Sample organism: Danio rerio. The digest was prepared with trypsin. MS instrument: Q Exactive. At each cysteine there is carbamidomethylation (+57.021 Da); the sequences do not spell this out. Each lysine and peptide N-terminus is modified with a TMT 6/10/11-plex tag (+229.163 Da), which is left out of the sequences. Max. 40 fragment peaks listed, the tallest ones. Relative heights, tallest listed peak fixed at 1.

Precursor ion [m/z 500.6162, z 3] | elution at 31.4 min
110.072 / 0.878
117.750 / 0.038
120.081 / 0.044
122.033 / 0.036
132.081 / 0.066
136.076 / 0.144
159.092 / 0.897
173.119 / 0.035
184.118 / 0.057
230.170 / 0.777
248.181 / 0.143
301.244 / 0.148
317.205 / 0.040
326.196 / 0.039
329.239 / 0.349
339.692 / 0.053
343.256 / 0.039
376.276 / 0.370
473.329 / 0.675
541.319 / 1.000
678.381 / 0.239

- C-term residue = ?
  It is lysine (K).

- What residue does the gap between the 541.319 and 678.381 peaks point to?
  gap=137.062; residue=histidine (H); residue mass=137.059

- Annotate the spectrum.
  376.276  y1 +K
473.329  y2 +P
329.239  b1 +V
541.319  b3 +PD
678.381  b4 +H
339.692  b4^2+
301.244  a1
110.072  H immonium
136.076  Y immonium
159.092  W immonium
230.170  tag ion

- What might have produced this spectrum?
  VPDHWYPK
ID confidence: confident, 99%
Lower-ranked matches: none in contention

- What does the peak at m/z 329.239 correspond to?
  m/z 329.239 is due to b1, that is, the first residue (V), charge 1+.